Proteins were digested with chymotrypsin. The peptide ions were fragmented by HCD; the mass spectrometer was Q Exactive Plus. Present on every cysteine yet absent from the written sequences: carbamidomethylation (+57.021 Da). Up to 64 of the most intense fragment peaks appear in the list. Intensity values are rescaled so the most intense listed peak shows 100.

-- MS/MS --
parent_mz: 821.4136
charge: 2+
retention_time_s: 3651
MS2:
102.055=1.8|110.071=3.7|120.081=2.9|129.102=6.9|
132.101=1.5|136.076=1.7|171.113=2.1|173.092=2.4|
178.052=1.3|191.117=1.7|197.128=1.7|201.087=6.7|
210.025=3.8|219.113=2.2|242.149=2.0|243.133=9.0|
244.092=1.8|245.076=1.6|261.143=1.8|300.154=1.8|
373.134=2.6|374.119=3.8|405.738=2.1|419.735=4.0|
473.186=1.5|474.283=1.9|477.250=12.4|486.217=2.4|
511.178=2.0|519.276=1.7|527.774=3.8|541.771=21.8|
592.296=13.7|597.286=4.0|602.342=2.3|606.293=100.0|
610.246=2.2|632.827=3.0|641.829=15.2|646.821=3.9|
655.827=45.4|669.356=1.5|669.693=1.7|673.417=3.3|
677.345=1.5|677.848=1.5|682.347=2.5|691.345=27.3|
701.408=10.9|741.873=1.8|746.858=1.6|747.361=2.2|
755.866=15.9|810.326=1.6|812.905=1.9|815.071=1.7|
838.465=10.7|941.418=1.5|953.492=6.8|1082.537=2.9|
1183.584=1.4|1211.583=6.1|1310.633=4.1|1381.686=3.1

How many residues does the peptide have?
Residues: 14.

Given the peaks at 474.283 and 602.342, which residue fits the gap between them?
The peaks are 128.059 apart, matching glutamine (Q) with residue mass 128.059.

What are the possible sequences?
AFVRQVHDEEVAEL [high]

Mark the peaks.
imm(E) (102.055), imm(H) (110.071), imm(F) (120.081), y1 (132.101), int(VA) (171.113), int(AE-CO) (173.092), a2 (191.117), int(AE) (201.087), b2 (219.113), y2-H2O (243.133), int(DE) (245.076), y2 (261.143), int(EVA) (300.154), int(DEE) (374.119), b7²⁺ (419.735), int(DEEV) (473.186), b4 (474.283), b8²⁺ (477.250), int(HDEE) (511.178), b9²⁺ (541.771), b10-H2O²⁺ (597.286), b5 (602.342), b10²⁺ (606.293), b11-H2O²⁺ (646.821), b11²⁺ (655.827), a6 (673.417), b12-H2O²⁺ (682.347), b12²⁺ (691.345), b6 (701.408), b13-H2O²⁺ (746.858), b13-H2O²⁺ M+1 (747.361), b13²⁺ (755.866), prec-NH3²⁺ (812.905), b7 (838.465), y8 (941.418), b8 (953.492), b9 (1082.537), a10 (1183.584), b10 (1211.583), b12 (1381.686)

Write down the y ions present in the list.
y1, y2 and y8.

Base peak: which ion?
Ion b10²⁺ is the peak at m/z 606.293: the first 10 residues (AFVRQVHDEE), charge 2+.